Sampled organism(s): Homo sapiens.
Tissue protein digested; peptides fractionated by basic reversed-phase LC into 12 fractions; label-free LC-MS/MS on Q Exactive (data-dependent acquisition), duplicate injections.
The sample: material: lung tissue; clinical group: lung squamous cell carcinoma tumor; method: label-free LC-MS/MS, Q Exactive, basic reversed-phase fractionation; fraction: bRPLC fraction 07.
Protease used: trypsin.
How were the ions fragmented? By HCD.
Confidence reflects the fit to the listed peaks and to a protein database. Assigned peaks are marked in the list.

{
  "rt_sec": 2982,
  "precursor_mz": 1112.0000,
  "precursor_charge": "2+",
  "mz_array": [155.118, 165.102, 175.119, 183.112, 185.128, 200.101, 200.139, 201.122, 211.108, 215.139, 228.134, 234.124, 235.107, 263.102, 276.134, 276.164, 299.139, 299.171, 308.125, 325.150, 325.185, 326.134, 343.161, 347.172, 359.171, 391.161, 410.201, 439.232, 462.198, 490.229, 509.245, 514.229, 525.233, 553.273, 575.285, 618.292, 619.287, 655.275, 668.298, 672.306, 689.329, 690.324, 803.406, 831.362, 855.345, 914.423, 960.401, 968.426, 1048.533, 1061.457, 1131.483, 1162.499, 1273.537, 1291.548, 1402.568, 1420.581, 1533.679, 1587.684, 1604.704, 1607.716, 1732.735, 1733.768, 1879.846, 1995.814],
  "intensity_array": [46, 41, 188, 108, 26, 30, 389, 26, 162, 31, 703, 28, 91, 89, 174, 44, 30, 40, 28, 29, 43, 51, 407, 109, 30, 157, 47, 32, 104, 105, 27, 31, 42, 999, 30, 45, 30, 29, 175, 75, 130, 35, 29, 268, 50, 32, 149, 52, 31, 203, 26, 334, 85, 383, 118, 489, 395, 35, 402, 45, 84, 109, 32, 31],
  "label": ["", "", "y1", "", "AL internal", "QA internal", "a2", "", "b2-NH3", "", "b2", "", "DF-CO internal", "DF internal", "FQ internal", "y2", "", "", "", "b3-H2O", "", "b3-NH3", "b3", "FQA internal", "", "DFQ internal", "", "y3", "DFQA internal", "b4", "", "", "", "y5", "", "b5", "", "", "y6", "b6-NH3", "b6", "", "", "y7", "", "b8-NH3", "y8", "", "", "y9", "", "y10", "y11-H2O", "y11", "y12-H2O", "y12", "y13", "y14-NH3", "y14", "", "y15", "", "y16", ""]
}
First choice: NLDFQALEETTEYDGGYTR via the M+1 peak
Reliability: 0.90
Theoretical neutral mass: 2220.9811 Da; Intensity explained: 87%; Backbone bonds with an ion: 16 of 18; Protein: Ubiquitin-protein ligase E3A (UBE3A, Q05086); Position in protein: 764-782; Residues the ladder does not order: N1-L2